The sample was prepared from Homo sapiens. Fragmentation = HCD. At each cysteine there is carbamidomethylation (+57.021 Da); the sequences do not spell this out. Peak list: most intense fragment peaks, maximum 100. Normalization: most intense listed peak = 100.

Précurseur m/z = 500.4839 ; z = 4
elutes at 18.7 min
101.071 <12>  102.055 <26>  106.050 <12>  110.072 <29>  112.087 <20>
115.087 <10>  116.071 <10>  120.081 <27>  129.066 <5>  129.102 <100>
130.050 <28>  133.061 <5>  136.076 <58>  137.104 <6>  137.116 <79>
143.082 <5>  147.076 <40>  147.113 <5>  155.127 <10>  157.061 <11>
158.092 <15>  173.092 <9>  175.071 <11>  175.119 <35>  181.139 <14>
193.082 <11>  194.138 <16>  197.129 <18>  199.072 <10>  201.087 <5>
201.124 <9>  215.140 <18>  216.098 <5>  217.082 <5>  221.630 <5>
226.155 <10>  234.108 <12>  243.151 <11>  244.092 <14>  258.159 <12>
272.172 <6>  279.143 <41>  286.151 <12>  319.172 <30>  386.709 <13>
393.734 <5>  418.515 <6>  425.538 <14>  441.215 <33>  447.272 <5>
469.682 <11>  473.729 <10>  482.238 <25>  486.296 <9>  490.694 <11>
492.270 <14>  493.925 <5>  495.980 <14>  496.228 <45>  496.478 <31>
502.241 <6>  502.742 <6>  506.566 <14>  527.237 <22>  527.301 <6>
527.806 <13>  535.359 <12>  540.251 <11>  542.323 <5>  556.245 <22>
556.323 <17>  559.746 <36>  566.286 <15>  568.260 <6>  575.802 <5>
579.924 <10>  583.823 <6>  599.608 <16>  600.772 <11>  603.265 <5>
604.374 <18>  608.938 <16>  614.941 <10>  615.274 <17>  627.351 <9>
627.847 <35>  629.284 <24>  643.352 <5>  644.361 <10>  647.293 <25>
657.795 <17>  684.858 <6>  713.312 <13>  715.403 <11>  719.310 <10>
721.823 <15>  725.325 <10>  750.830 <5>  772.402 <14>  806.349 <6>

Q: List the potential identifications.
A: RERDQGGFGDRNEYGSR
Certainty: almost certain
Not ruled out: nothing close

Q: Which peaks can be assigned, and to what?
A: imm Q at 101.071; imm E at 102.055; imm R-17 at 112.087; imm F at 120.081; imm Y at 136.076; y1-17 at 158.092; y1 at 175.119; b3(2+) at 221.630; a2 at 258.159; b4(2+) at 279.143; b2 at 286.151; y3 at 319.172; b11(3+) at 425.538; y7(2+) at 441.215; b8(2+) at 473.729; y4 at 482.238; prec-18(4+) at 495.980; prec-17(4+) at 496.228; prec-17(4+) iso1 at 496.478; b9(2+) at 502.241; b9(2+) iso1 at 502.742; b13(3+) at 506.566; y9(2+) at 527.237; b4-17 at 540.251; b10(2+) at 559.746; b15(3+) at 579.924; y10(2+) at 600.772; b16(3+) at 608.938; y16(3+) at 614.941; y16(3+) iso1 at 615.274; y11(2+) at 629.284; y12(2+) at 657.795; y13-17(2+) at 713.312; y13(2+) at 721.823; y6 at 725.325; b13-17(2+) at 750.830

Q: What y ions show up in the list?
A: y1, y3, y4, y6, y7, y9, y10, y11, y12, y13 and y16.

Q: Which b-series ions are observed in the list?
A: b2, b3, b4, b8, b9, b10, b11, b13, b15 and b16.